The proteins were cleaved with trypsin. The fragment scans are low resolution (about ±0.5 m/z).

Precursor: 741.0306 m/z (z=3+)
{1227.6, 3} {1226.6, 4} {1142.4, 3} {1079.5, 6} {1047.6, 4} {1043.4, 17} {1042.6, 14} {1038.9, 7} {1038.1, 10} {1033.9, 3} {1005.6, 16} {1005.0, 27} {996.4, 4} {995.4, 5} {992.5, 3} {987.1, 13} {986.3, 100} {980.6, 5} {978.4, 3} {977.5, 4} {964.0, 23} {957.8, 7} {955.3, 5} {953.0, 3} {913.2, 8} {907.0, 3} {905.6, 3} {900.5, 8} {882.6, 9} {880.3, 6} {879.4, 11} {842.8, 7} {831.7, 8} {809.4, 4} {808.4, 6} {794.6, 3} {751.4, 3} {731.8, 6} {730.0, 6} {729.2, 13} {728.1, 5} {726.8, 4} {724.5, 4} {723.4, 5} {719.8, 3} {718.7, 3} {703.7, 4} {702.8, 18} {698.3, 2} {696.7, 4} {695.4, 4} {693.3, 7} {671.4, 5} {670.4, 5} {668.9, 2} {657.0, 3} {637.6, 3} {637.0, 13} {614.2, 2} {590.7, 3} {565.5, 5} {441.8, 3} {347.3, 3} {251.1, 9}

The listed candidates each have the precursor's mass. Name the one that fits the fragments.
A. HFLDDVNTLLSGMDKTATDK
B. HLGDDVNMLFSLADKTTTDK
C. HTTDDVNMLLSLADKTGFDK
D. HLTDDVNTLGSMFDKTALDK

B, sequence HLGDDVNMLFSLADKTTTDK.

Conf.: secure
Fragment annotation:
y18++	986.3
y19++	1042.6
y8	879.4
b19++	1038.1
b2	251.1
y6	693.3
y8 M+1	880.3
y7	808.4
y10	1079.5
b18++	980.6
y12++	670.4
b9	995.4
y11	1226.6
y7 M+1	809.4
b7	751.4
y11 M+1	1227.6
b10	1142.4
y9	992.5